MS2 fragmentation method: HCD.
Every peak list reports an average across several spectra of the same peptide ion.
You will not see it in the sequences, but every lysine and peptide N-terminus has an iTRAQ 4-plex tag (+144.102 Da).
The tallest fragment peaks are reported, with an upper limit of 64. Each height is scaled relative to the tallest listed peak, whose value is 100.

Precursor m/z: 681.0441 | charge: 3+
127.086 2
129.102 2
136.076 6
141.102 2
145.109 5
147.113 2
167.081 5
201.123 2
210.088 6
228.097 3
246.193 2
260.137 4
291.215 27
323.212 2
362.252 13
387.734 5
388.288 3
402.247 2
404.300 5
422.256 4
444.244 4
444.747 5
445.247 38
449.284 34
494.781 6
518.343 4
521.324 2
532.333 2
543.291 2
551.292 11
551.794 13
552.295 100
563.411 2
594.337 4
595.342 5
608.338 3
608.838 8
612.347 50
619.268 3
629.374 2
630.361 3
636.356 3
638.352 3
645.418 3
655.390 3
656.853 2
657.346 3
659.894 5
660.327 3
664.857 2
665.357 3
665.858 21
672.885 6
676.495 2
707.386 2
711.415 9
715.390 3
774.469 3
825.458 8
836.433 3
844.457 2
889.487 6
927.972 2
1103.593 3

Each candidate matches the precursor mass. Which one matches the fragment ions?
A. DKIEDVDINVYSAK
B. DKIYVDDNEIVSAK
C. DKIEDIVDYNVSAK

Candidate A, DKIEDVDINVYSAK. Ion matches (b and y): 18 for A, 7 for B and 13 for C.

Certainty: confident
Annotation: 136.076 [imm Y], 145.109 [tag ion], 260.137 [b1], 291.215 [y1], 323.212 [b3²⁺], 362.252 [y2], 387.734 [b4²⁺], 445.247 [b5²⁺], 449.284 [y3], 494.781 [b6²⁺], 532.333 [b2], 543.291 [b7-H2O²⁺], 552.295 [b7²⁺], 594.337 [y4-H2O], 608.838 [b8²⁺], 612.347 [y4], 630.361 [internal KIED], 645.418 [b3], 656.853 [b9-H2O²⁺], 657.346 [b9-NH3²⁺], 665.858 [b9²⁺], 711.415 [y5], 715.390 [b10²⁺], 825.458 [y6], 889.487 [b5]